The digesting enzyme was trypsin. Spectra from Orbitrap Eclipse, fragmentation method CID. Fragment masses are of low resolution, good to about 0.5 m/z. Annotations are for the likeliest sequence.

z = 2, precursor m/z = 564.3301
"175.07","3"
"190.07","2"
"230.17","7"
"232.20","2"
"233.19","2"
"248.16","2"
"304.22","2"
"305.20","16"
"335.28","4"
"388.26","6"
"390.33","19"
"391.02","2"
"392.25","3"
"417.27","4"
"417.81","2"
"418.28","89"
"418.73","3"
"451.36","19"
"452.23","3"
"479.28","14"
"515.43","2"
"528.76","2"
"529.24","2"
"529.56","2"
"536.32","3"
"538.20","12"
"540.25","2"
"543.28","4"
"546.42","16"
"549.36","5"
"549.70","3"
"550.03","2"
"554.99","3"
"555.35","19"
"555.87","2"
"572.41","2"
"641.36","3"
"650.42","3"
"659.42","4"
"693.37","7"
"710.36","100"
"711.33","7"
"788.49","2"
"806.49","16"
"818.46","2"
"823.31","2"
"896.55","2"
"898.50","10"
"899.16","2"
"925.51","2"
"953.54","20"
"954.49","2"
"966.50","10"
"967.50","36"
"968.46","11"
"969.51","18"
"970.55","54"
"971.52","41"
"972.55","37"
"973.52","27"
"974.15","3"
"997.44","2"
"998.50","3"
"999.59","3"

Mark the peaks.
175.07 = y1 +R; 710.36 = y6; 418.28 = b1 +(tmtpro)-I; 515.43 = b2 +P; 572.41 = b3 +G; 659.42 = b4 +S; 806.49 = b5 +F; 953.54 = b6 +F; 304.22 = y2-H2O; 305.20 = y2-NH3; 451.36 = y3-H2O; 538.20 = y4-H2O; 693.37 = y6-NH3; 641.36 = b4-H2O; 788.49 = b5-H2O; 390.33 = a1; 555.35 = prec-H2O^2; 711.33 = y6+i; 954.49 = b6+i

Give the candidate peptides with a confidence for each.
  (tmtpro)-IPGSFFR (99%)

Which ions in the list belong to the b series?
b1, b2, b3, b4, b5 and b6.

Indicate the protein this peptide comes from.
Polyribonucleotide nucleotidyltransferase (pnp, A0ABY3WHJ1), residues 80 to 86.

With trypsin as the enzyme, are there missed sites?
Count: 0.

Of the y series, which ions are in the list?
y1 and y6.